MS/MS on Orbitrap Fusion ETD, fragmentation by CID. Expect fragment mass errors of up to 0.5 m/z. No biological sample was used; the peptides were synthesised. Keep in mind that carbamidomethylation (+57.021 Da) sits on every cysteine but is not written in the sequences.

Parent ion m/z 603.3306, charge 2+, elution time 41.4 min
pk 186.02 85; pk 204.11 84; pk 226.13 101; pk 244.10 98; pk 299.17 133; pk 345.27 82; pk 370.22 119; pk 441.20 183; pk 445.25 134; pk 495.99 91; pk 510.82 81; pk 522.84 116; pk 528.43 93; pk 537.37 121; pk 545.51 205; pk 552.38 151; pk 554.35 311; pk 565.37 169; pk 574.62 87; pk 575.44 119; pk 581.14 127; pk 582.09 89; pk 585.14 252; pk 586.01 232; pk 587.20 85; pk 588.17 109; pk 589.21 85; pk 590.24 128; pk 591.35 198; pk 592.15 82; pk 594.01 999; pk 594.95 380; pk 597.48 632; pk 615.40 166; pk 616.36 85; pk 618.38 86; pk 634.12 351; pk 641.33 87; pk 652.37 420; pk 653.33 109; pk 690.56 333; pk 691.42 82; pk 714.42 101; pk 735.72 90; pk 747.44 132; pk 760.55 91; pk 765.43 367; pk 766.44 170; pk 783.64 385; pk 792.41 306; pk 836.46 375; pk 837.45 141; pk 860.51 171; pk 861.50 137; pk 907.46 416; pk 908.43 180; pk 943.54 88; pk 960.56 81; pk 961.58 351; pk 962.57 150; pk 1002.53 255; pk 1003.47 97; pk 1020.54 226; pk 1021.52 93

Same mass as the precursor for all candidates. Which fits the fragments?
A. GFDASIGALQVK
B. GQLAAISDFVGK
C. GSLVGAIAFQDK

B, peptide GQLAAISDFVGK.

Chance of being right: 0.99
Ions assigned:
  186.02 b2
  204.11 y2
  299.17 b3
  370.22 b4
  441.20 b5
  510.82 y10++
  537.37 b6-NH3
  554.35 b6
  565.37 y5
  594.01 precursor-H2O++
  641.33 b7
  652.37 y6
  653.33 y6 isotope
  747.44 y7-H2O
  765.43 y7
  766.44 y7 isotope
  836.46 y8
  837.45 y8 isotope
  907.46 y9
  908.43 y9 isotope
  1002.53 b10
  1003.47 b10 isotope
  1020.54 y10
  1021.52 y10 isotope